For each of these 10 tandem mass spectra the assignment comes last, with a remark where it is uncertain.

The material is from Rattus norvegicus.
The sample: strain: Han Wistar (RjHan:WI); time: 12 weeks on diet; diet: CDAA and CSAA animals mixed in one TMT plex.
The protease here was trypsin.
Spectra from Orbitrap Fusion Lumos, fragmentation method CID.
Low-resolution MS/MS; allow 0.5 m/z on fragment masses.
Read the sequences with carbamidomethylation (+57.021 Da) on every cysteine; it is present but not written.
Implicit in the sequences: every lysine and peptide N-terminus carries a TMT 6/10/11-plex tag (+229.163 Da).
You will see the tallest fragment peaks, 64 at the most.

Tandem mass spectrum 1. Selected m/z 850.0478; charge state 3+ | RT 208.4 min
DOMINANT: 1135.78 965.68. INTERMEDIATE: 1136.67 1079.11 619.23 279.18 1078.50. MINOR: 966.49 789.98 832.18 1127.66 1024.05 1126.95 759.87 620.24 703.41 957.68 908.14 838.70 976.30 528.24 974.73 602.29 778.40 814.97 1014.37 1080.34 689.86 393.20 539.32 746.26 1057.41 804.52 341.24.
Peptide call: ENNNVNYDWIHWDPENPY
Estimated probability: 90%
Modifications: only the fixed ones | Formula: C113[13C]4H155N28[15N]O36 | Error: -3.1 ppm | Share of listed intensity explained: 68% | Bonds covered: 4 of 17 | Protein: 1,4-alpha-glucan branching enzyme (Gbe1, A0A0G2JTB2) | Observed mass: 2547.122 Da | Order not fixed by the main ion series: E1-W12, P14-E15, P17-Y18
Interpreted peaks: 279.18 y2, 619.23 y5, 620.24 y5 isotope, 908.14 b12^2+, 965.68 b13^2+, 1078.50 b15^2+, 1135.78 b16^2+

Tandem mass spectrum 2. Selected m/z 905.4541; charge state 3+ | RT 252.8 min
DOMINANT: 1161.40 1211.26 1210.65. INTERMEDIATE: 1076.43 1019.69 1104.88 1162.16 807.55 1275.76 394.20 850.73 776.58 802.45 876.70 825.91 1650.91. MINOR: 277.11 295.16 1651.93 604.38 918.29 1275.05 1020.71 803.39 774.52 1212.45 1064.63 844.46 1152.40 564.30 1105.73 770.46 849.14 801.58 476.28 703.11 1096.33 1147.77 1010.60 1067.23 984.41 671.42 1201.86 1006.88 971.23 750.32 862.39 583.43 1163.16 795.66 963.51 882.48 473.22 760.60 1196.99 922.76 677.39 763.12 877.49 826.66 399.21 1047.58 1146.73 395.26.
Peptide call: VFQPTPCSEEFVTTNALGLVEF
Estimated probability: 90%
Modifications: only the fixed ones | Formula: C121[13C]4H189N26[15N]O38S | Error: -4.0 ppm | Share of listed intensity explained: 61% | Bonds covered: 11 of 21 | Protein: Bile acid-CoA:amino acid N-acyltransferase (Baat, Q63276) | Observed mass: 2713.340 Da | Order not fixed by the main ion series: V1-F2, P4-T5, P6-F11, T14-A16, E21-F22
Interpreted peaks: 277.11 y2-H2O, 295.16 y2, 394.20 y3, 395.26 y3 isotope, 476.28 b2, 564.30 y5, 604.38 b3, 677.39 y6, 774.52 a5, 776.58 b11^2+, 802.45 b5, 803.39 b5 isotope, 825.91 b12^2+, 844.46 y8-H2O, 876.70 b13^2+, 963.51 y9, 1010.60 b16-H2O^2+, 1019.69 b16^2+, 1064.63 y10, 1067.23 b17-H2O^2+, 1076.43 b17^2+, 1104.88 b18^2+, 1161.40 b19^2+, 1201.86 b20-H2O^2+, 1210.65 b20^2+, 1650.91 b12, 1651.93 b12 isotope

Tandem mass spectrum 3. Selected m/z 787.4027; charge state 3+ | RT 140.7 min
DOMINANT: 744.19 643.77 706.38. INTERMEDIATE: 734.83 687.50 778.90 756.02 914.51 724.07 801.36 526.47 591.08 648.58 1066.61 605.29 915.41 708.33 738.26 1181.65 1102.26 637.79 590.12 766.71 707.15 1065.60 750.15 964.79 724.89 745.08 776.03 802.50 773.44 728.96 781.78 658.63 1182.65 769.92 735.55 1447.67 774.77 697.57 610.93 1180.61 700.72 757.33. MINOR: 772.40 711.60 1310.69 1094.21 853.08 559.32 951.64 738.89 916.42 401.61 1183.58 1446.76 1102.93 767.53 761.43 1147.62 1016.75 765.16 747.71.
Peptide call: TEVNQIHEDCKDMGLL
Estimated probability: 65%
Observed mass: 2359.186 Da
Interpreted peaks: 526.47 b7^2+, 559.32 b3, 591.08 y8^2+ or b8^2+, 605.29 b11^3+, 643.77 b12^3+, 648.58 b9^2+, 706.38 b14^3+, 724.07 y10^2+, 744.19 b15^3+, 773.44 a5, 801.36 b5, 802.50 b5 isotope, 914.51 b6, 915.41 b6 isotope, 1065.60 y7, 1446.76 y10

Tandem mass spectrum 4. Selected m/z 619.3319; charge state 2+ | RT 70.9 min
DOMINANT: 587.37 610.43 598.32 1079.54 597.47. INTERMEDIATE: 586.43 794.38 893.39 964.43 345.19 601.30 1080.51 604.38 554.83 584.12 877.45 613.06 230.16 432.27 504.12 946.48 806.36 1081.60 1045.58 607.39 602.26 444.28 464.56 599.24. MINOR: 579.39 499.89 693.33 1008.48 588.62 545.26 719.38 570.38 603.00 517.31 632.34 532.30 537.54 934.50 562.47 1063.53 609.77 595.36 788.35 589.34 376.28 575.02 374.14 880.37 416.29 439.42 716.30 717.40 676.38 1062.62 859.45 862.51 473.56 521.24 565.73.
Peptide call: DVTSSSASVR
Estimated probability: 99%
Modifications: only the fixed ones | Formula: C47[13C]4H89N14[15N]O20 | Error: -1.6 ppm | Share of listed intensity explained: 35% | Bonds covered: 9 of 9 | Protein: Aldo-keto reductase family 7 member A3 (Akr7a3, P38918) | Observed mass: 1236.649 Da | Order not fixed by the main ion series: none
Interpreted peaks: 345.19 b1, 416.29 a2, 432.27 y4, 444.28 b2, 517.31 a3, 545.26 b3, 589.34 y6-NH3, 604.38 a4, 610.43 prec-H2O^2+, 632.34 b4, 676.38 y7-NH3, 693.33 y7, 719.38 b5, 788.35 b6-H2O, 794.38 y8, 806.36 b6, 859.45 b7-H2O, 877.45 b7, 893.39 y9, 946.48 b8-H2O, 964.43 b8, 1045.58 b9-H2O, 1063.53 b9

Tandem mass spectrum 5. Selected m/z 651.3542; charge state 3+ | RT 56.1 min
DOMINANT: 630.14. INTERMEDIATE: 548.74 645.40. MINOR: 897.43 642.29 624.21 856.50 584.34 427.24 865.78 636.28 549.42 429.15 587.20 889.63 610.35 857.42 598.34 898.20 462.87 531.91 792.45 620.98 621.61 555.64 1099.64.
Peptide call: KHEAGDVM(+15.99)GGHAIR
Estimated probability: 90%
Modifications: oxidation on M8 | Formula: C77[13C]8H140N24[15N]2O24S | Error: -2.9 ppm | Share of listed intensity explained: 14% | Bonds covered: 2 of 13 | Protein: Cathepsin B (Ctsb, P00787) | Observed mass: 1951.041 Da | Order not fixed by the main ion series: K1-E3, A4-D6, V7-R14
Interpreted peaks: 427.24 b3^2+, 429.15 y8^2+, 548.74 b6^2+, 645.40 prec-H2O^3+, 856.50 y8, 857.42 y8 isotope

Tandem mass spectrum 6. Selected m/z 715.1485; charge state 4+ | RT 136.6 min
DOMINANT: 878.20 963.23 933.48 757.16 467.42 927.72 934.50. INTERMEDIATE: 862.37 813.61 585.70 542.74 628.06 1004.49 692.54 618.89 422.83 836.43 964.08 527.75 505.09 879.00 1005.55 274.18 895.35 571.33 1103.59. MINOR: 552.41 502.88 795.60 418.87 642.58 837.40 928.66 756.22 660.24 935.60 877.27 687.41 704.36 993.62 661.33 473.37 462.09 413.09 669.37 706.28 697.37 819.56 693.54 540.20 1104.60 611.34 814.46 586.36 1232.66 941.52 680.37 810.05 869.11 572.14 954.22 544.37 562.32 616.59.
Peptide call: EAGKPLSIEEIEVAPPQAHEVR
Estimated probability: 99%
Modifications: only the fixed ones | Formula: C121[13C]8H211N31[15N]2O39 | Error: -3.6 ppm | Share of listed intensity explained: 80% | Bonds covered: 15 of 21 | Observed mass: 2856.565 Da | Order not fixed by the main ion series: E1-K4, P16-Q17, H19-E20, V21-R22
Interpreted peaks: 274.18 y2, 418.87 y7^2+, 422.83 b4^2+, 467.42 y8^2+, 502.88 y9^2+, 527.75 b6^2+, 540.20 y4, 552.41 y10^2+, 571.33 b7^2+, 611.34 y5, 628.06 b8^2+, 692.54 b9^2+, 757.16 b10^2+, 813.61 b11^2+, 836.43 y7, 837.40 y7 isotope, 862.37 b20^3+, 878.20 b12^2+, 927.72 b13^2+, 933.48 y8, 934.50 y8 isotope, 941.52 b5, 963.23 b14^2+, 1004.49 y9, 1005.55 y9 isotope, 1103.59 y10, 1104.60 y10 isotope, 1232.66 y11

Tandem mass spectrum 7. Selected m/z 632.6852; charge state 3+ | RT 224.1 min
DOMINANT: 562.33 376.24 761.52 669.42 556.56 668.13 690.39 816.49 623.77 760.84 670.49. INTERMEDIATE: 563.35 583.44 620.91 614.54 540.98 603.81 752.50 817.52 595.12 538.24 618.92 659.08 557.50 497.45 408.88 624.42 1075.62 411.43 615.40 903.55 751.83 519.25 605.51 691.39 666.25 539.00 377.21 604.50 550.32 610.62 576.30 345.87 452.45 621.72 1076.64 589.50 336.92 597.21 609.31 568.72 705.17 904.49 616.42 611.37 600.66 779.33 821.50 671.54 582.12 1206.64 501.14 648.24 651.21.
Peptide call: GLGVIFSN(+0.98)GMQWK
Estimated probability: 95%
Modifications: deamidation on N8 | Formula: C82[13C]8H140N18[15N]2O22S | Error: -2.3 ppm | Share of listed intensity explained: 58% | Bonds covered: 7 of 12 | Protein: Cytochrome P450 2C11 (Cyp2c11, P08683) | Observed mass: 1895.034 Da | Order not fixed by the main ion series: G1-I5, N8-G9
Interpreted peaks: 345.87 y3^2+, 376.24 y1, 377.21 y1 isotope, 408.88 b6^2+, 411.43 y4^2+, 452.45 b7^2+, 497.45 y6^2+, 538.24 b9^2+ or b4-H2O, 540.98 y7^2+, 562.33 y2, 563.35 y2 isotope, 603.81 b10^2+, 614.54 y8^2+, 668.13 b11^2+, 669.42 b5, 670.49 b5 isotope, 690.39 y3, 691.39 y3 isotope, 751.83 b12-H2O^2+, 760.84 b12^2+, 816.49 b6, 817.52 b6 isotope, 821.50 y4, 903.55 b7, 904.49 b7 isotope, 1075.62 b9, 1076.64 b9 isotope, 1206.64 b10

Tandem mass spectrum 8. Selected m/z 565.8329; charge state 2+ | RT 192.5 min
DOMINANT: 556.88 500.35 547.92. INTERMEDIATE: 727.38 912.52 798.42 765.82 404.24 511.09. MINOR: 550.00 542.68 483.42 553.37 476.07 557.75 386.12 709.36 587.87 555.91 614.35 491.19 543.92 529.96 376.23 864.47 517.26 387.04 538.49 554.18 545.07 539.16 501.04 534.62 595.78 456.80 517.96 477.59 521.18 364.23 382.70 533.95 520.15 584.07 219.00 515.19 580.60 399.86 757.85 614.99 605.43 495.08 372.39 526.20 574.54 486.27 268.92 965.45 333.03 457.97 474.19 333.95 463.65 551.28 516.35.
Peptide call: AAELIANSL
Estimated probability: 99%
Modifications: only the fixed ones | Formula: C47[13C]4H88N11[15N]O16 | Error: -2.9 ppm | Share of listed intensity explained: 41% | Bonds covered: 4 of 8 | Observed mass: 1129.651 Da | Order not fixed by the main ion series: A1-L4, S8-L9
Interpreted peaks: 219.00 y2, 386.12 y4-H2O, 404.24 y4, 517.26 y5, 556.88 prec-H2O^2+, 614.35 b4, 709.36 b5-H2O, 727.38 b5, 798.42 b6, 912.52 b7

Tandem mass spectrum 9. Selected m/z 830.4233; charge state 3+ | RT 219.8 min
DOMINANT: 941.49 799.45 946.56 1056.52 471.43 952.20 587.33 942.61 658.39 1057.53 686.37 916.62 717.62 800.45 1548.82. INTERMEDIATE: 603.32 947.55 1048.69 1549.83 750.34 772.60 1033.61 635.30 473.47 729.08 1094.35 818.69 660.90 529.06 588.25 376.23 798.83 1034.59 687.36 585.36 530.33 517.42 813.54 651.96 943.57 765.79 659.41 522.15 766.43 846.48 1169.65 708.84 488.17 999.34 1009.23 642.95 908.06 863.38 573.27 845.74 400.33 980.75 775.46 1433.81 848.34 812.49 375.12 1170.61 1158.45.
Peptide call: AASNIIFSN(+0.98)GDLDPWAGGGIQR
Estimated probability: 95%
Modifications: deamidation on N9 | Formula: C107[13C]4H170N29[15N]O35 | Error: -2.8 ppm | Share of listed intensity explained: 81% | Bonds covered: 15 of 21 | Protein: Dipeptidyl peptidase 2 (Dpp7, Q9EPB1) | Observed mass: 2488.248 Da | Order not fixed by the main ion series: A1-N4, N9-G10, P14-W15, G19-I20
Interpreted peaks: 471.43 y9^2+, 517.42 b8^2+, 529.06 y10^2+, 530.33 y5, 573.27 b4, 585.36 y11^2+, 587.33 y6, 588.25 y6 isotope, 603.32 b10^2+, 642.95 y12^2+, 651.96 b11-H2O^2+, 658.39 y7, 659.41 y7 isotope, 660.90 b11^2+, 686.37 b5, 687.36 b5 isotope, 717.62 b12^2+, 729.08 y14^2+, 772.60 y15^2+, 799.45 b6, 800.45 b6 isotope, 845.74 y16^2+, 916.62 b15^2+, 941.49 y9, 942.61 y9 isotope, 946.56 b7, 947.55 b7 isotope, 952.20 b16^2+, 980.75 b17^2+, 1009.23 b18^2+, 1033.61 b8, 1034.59 b8 isotope, 1056.52 y10, 1057.53 y10 isotope, 1094.35 b20^2+, 1158.45 b21^2+, 1169.65 y11, 1170.61 y11 isotope, 1433.81 b12, 1548.82 b13, 1549.83 b13 isotope

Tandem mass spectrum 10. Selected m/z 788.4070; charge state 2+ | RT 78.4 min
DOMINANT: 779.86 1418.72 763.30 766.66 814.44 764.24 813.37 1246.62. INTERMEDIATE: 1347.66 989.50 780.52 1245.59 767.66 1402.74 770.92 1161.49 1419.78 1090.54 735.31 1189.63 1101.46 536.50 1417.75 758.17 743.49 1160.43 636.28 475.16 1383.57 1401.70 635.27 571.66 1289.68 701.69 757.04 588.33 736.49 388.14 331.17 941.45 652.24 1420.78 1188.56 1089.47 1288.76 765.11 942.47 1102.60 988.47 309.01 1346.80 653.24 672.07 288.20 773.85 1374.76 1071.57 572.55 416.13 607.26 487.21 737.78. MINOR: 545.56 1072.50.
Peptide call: TGSCQPQTAQLR
Estimated probability: 99%
Modifications: only the fixed ones | Formula: C61[13C]4H111N20[15N]O22S | Error: -2.7 ppm | Share of listed intensity explained: 29% | Bonds covered: 10 of 11 | Protein: Lysosome-associated membrane glycoprotein 2 (Lamp2, P17046) | Observed mass: 1574.799 Da | Order not fixed by the main ion series: P6-Q7
Interpreted peaks: 288.20 y2, 331.17 b1, 388.14 b2, 416.13 y3, 475.16 b3, 487.21 y4, 588.33 y5, 607.26 a4, 635.27 b4, 735.31 a5, 763.30 b5, 813.37 y7, 941.45 y8, 988.47 b7, 1071.57 b8-H2O, 1089.47 b8, 1101.46 y9, 1102.60 y9 isotope, 1160.43 b9, 1188.56 y10, 1245.59 y11, 1288.76 b10, 1383.57 b11-H2O, 1401.70 b11